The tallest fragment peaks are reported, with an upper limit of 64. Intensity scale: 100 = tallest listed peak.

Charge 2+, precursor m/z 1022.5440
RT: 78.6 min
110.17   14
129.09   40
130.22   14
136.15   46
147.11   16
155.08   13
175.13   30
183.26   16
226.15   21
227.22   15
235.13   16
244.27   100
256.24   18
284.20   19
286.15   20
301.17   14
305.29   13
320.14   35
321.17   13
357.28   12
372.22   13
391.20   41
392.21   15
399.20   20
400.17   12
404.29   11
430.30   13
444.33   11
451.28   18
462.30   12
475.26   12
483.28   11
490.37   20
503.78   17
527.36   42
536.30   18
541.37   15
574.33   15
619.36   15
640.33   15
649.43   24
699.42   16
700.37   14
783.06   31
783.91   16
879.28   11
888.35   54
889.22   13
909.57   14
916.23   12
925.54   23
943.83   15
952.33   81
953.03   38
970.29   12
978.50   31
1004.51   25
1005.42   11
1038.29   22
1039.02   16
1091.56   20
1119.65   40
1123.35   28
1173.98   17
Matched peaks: no ion series assigned
Assignment: none found
Precursor neutral mass: 2043.073 Da

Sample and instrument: The material is from Salmonella phage SPN3US. The sample was digested using trypsin. What were the spectra measured on? Orbitrap Fusion Lumos. Expect fragment mass errors of up to 0.5 m/z.